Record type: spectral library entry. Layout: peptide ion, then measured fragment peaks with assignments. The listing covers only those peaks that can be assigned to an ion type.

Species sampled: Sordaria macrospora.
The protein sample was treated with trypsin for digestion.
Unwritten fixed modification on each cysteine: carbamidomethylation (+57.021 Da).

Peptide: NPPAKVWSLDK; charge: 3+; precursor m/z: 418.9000
87.056 157 a1
129.102 561 y1-H2O
130.086 204 y1-NH3
141.102 151 int PA-CO
147.113 365 y1
159.091 320 immonium W
169.097 126 int PA
184.108 287 a2
262.140 246 y2
297.192 91 int PAK
316.156 89 y5-NH3²⁺
348.534 119 y9³⁺
363.166 122 b4-NH3
375.226 120 y3
380.886 149 y10³⁺
396.260 81 int PAKV
432.219 149 b8-NH3²⁺
438.253 117 y7²⁺
462.255 497 y4
473.771 117 y8²⁺
648.335 437 y5
747.402 345 y6
875.498 249 y7
946.536 141 y8
1043.581 999 y9
Match probability: 99%

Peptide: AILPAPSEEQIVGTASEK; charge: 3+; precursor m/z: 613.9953
129.102 57 y1-H2O
141.102 78 int PA-CO
147.113 62 y1
157.133 514 a2
169.097 113 int PA
185.091 46 int PS
185.128 788 b2
258.145 55 y2-H2O
276.155 47 y2
296.123 61 int PSE-H2O
298.213 155 b3
314.133 67 int PSE
353.181 50 int PAPS
363.185 106 y3
434.223 127 y4
443.175 153 int PSEE
482.224 56 int PAPSE
535.273 133 y5
571.237 190 int PSEEQ
574.285 104 y6-H2O
592.293 951 y6
611.265 107 int PAPSEE
673.352 60 y7-H2O
684.315 67 int PSEEQI
687.840 80 y13²⁺
691.362 999 y7
804.445 311 y8
932.504 70 y9
1036.532 124 b10
1061.542 49 y10
Match probability: 99%

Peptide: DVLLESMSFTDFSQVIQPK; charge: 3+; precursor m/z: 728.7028
187.105 657 a2
207.112 47 int SF-CO
215.103 871 b2
217.081 43 int ES
226.154 164 y2-H2O
235.108 109 int SF
244.165 999 y2
328.186 567 b3
341.219 65 int QVI
354.215 289 y3-H2O
355.198 350 y3-NH3
372.224 266 y3
441.270 179 b4
485.309 213 y4
570.311 85 b5
584.376 251 y5
639.331 63 b6-H2O
712.434 94 y6
799.465 469 y7
946.535 125 y8
1061.553 122 y9
1162.600 273 y10
Match probability: 99%